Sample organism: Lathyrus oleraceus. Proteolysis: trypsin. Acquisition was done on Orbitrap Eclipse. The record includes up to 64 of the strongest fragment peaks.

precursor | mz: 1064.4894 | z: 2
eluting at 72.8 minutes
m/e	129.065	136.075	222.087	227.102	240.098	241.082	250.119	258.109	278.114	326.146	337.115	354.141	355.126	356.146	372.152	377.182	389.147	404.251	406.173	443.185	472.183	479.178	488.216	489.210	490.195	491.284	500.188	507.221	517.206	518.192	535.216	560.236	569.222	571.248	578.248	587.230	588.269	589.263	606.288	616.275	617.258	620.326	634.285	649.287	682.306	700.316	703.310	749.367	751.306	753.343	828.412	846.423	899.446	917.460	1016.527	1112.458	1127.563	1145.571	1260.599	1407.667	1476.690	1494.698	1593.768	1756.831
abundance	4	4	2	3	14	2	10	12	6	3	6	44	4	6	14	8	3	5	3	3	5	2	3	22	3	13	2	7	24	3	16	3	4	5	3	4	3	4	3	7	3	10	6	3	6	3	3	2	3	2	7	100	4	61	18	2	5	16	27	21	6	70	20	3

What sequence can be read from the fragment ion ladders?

Precursor m/z = 1064.4894, charge = 2+, neutral mass = 2126.964 Da.

Here is the y series, read from the C-terminus and starting from water plus a proton (19.018):
y? 404.251: +385.233 = a gap of unknown composition
y? 491.284: +87.033 = S
y? 620.326: +129.042 = E
y? 749.367: +129.041 = E
y? 846.423: +97.056 = P
y? 917.460: +71.037 = A
y? 1016.527: +99.067 = V
y? 1145.571: +129.044 = E
y? 1260.599: +115.028 = D
y? 1407.667: +147.068 = F
y? 1494.698: +87.031 = S
y? 1593.768: +99.070 = V
y? 1756.831: +163.063 = Y
Step from the last y ion to MH+: 371.14 = a gap of unknown composition

Stepping through the b ions from the N-terminus, beginning from a proton (1.007):
b2 258.109: +257.102 = a gap, perhaps A + W, or C(+57.02) + P, or E + Q
b3 372.152: +114.043 = N
b4 535.216: +163.064 = Y
b5 634.285: +99.069 = V
b? 1112.458: +478.173 = a gap of unknown composition

Partial sequence: {257.102}NYVSFDEVAPEES{385.233}.

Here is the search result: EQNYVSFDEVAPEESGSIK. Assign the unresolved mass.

EQ weighs 257.101, for the gap of 257.102.
GSIK weighs 385.233, for the gap of 385.233.
Peptide mass: 2126.964 Da (calculated).

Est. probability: 99%
Assignments: 136.08 is Y immonium | 227.10 is internal-PE | 240.10 is b2-H2O | 241.08 is b2-NH3 | 250.12 is internal-NY-CO | 258.11 is b2 | 278.11 is internal-NY | 354.14 is b3-H2O | 355.13 is b3-NH3 | 356.15 is internal-PEE | 372.15 is b3 | 377.18 is internal-NYV | 404.25 is y4 | 406.17 is internal-QNY | 479.18 is internal-SFDE | 491.28 is y5 | 507.22 is a4 | 517.21 is b4-H2O | 518.19 is b4-NH3 | 535.22 is b4 | 587.23 is internal-PEESGS | 606.29 is a5 | 616.28 is b5-H2O | 617.26 is b5-NH3 | 620.33 is y6 | 634.29 is b5 | 703.31 is b6-H2O | 749.37 is y7 | 828.41 is y8-H2O | 846.42 is y8 | 899.45 is y9-H2O | 917.46 is y9 | 1016.53 is y10 | 1112.46 is b9 | 1127.56 is y11-H2O | 1145.57 is y11 | 1260.60 is y12 | 1407.67 is y13 | 1476.69 is y14-H2O | 1494.70 is y14 | 1593.77 is y15 | 1756.83 is y16